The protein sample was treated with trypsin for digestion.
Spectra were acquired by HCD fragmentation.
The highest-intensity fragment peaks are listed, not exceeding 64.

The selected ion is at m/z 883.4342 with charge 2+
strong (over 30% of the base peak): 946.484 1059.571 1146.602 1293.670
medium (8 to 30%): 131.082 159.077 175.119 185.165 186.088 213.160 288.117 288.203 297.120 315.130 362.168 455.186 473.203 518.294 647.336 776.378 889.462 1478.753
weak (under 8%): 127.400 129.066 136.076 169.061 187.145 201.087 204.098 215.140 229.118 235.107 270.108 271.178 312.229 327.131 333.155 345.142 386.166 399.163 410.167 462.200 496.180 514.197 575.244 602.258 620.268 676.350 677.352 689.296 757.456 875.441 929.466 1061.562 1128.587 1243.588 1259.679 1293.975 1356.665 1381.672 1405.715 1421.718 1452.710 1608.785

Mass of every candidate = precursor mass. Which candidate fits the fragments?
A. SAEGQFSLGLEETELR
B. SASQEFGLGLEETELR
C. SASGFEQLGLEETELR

A

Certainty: very high
Fragment annotation:
y1: 175.12
y2: 288.20
y4: 518.29
y5: 647.34
y6: 776.38
y7: 889.46
y8: 946.48
y9: 1059.57
y10: 1146.60
y11: 1293.67
y12: 1421.72
y13: 1478.75
b2: 159.08
b3: 288.12
b4: 345.14
b5: 473.20
b6: 620.27
y2-NH3: 271.18
y8-NH3: 929.47
y10-H2O: 1128.59
b3-H2O: 270.11
b4-H2O: 327.13
b5-H2O: 455.19
b6-H2O: 602.26
b7-H2O: 689.30
a2: 131.08
int(GQ): 186.09
int(AE): 201.09
int(FS): 235.11
int(EGQ-H2O): 297.12
int(EGQ): 315.13
int(GQF): 333.16
int(AEGQ): 386.17
int(EGQF): 462.20